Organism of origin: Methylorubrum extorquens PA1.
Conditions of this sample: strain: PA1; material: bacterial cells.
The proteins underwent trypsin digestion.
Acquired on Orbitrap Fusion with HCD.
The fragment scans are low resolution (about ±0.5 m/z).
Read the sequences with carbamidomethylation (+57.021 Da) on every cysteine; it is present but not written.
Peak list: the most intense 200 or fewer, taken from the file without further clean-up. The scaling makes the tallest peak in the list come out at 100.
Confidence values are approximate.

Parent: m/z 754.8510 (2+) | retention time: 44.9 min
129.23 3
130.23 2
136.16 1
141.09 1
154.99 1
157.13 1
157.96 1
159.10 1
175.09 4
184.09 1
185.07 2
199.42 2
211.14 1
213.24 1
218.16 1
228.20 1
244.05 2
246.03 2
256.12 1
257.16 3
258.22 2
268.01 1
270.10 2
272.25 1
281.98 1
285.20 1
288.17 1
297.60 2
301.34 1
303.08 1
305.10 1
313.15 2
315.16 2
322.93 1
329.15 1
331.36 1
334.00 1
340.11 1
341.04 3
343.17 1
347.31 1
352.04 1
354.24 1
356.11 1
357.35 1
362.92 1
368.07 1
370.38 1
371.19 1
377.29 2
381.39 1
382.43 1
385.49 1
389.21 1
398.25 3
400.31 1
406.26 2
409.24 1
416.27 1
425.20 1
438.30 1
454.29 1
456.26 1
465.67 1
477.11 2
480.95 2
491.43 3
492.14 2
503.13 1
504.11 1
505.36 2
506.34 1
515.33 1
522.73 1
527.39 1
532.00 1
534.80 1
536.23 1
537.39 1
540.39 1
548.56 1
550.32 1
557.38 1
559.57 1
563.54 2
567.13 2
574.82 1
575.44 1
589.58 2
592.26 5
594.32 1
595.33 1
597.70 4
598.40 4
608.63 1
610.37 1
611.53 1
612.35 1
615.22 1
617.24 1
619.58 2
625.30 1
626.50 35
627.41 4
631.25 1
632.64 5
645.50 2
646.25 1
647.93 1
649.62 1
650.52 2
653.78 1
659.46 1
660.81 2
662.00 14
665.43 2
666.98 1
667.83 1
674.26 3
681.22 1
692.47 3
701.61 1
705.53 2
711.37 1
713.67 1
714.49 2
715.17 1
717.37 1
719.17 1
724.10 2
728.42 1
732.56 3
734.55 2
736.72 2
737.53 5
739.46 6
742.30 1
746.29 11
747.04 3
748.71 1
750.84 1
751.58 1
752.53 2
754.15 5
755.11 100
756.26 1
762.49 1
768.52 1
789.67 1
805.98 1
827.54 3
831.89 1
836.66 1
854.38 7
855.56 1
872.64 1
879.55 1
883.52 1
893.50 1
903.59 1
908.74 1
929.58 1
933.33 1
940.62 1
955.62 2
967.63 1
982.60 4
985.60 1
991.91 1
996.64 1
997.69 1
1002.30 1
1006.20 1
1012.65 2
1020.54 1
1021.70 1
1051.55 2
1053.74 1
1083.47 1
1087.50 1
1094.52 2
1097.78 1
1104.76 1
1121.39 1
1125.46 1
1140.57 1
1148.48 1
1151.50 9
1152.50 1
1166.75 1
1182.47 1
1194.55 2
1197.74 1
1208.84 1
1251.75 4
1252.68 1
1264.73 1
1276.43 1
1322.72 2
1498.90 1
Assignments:
175.09: y1
377.29: y3
505.36: y5
592.26: y6
739.46: y7
854.38: y8
982.60: y9
597.70: y11++
1251.75: y12
626.50: y12++
1322.72: y13
662.00: y13++
315.16: b3
527.39: b5
632.64: b12++
746.29: p-H2O++
855.56: y8 iso1
1252.68: y12 iso1
Candidate sequences:
- WAGPDKDFSGAMAR (confidence 99%)
Mods: none
Formula: C66H97N19O20S
Explained intensity: 24%
Backbone bonds with an ion: 11 of 13
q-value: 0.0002